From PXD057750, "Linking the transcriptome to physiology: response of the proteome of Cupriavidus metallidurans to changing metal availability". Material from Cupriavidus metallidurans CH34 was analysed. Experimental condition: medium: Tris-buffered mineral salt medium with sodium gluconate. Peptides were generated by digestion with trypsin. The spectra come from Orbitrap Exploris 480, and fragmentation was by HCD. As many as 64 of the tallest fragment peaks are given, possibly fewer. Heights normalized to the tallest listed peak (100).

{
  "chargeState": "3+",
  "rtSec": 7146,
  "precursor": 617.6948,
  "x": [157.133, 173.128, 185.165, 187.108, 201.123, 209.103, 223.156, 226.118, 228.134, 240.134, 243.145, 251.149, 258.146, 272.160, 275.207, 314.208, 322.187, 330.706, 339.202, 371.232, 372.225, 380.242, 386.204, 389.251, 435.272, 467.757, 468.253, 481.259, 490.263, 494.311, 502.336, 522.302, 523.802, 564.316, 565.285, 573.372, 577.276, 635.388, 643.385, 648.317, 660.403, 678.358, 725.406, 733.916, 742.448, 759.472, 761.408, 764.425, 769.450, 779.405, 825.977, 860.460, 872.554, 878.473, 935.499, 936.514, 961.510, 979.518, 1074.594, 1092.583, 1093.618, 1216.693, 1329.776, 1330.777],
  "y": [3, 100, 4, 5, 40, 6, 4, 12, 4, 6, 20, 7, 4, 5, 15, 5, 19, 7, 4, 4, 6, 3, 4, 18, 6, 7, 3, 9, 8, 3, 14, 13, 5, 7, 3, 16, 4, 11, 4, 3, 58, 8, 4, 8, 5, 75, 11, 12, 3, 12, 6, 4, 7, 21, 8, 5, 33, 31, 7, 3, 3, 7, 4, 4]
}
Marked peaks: 275.207: y2, 389.251: y3, 502.336: y4, 573.372: y5, 660.403: y6, 330.706: y6++, 759.472: y7, 380.242: y7++, 872.554: y8, 1216.693: y11, 1329.776: y12, 733.916: y13++, 825.977: y15++, 201.123: b2, 314.208: b3, 522.302: b5, 635.388: b6, 764.425: b7, 878.473: b8, 979.518: b9, 490.263: b9++, 372.225: y3-NH3, 643.385: y6-NH3, 322.187: y6-NH3++, 742.448: y7-NH3, 371.232: y7-H2O++, 725.406: y13-NH3++, 860.460: b8-H2O, 961.510: b9-H2O, 481.259: b9-H2O++, 1074.594: b10-H2O, 173.128: a2, 494.311: a5, 187.108: int(VS), 209.103: int(AH), 223.156: int(HL-CO), 228.134: int(LN), 240.134: int(VSA-H2O), 243.145: int(NK), 251.149: int(HL), 258.146: int(VSA), 272.160: int(SAL), 386.204: int(SALN), 435.272: int(LAHL), 1330.777: y12 isotope
Rank 1: TVLAHLENTIVSALNKK
Probability correct: 0.99
Calculated mass: 1850.0625 Da; Mass error: +0.0 ppm; Bonds covered: 14 of 16; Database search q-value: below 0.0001; Protein: Histone-like DNA-binding protein (Rmet_4742, Q1LE22); Protein positions: 155-171; Protein's organism: Cupriavidus metallidurans; Residues whose order the peaks leave open: T1-V2